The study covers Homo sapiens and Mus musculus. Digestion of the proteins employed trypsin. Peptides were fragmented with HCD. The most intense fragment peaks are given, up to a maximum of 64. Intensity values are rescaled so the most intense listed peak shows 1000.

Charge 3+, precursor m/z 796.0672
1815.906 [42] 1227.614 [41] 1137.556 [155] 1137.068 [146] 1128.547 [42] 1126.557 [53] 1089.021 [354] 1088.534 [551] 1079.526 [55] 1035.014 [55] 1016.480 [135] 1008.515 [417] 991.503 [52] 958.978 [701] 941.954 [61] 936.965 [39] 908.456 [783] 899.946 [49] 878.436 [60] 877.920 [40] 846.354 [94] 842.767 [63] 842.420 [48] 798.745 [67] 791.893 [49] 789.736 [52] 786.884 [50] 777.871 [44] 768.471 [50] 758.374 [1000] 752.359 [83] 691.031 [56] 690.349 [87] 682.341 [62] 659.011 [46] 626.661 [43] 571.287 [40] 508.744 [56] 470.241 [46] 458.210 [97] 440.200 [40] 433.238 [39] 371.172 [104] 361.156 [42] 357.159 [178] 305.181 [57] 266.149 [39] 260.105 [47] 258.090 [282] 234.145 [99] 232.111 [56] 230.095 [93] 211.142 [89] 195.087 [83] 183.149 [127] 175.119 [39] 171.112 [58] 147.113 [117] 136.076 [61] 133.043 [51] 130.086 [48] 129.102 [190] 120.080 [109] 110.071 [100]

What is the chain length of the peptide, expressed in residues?
Peptide length = 21 residues.

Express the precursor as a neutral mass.
2385.180 Da, calculated as (m/z − 1.00728) × 3.

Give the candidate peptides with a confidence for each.
IPC[Carbamidomethyl]VTPETVVIRSEDQEQASK (prob. 0.99)

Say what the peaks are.
129.102 is y1-H2O+, 130.086 is y1-NH3+, 133.043 is C(cam) immonium, 147.113 is y1+, 183.149 is a2+, 211.142 is b2+, 230.095 is int(PC[Carbamidomethyl]-CO), 232.111 is int(C[Carbamidomethyl]V-CO), 234.145 is y2+, 258.090 is int(PC[Carbamidomethyl]), 260.105 is int(C[Carbamidomethyl]V), 305.181 is y3+, 357.159 is int(PC[Carbamidomethyl]V), 361.156 is int(C[Carbamidomethyl]VT), 371.172 is b3+, 433.238 is y4+, 470.241 is b4+, 571.287 is b5+, 690.349 is y6+, 758.374 is y20+++, 786.884 is y14-NH3++, 899.946 is y16-NH3++, 908.456 is y16++, 958.978 is y17++, 1008.515 is y18++, 1079.526 is y19-H2O++, 1088.534 is y19++, 1128.547 is y20-NH3++, 1137.068 is y20++, 1815.906 is y16+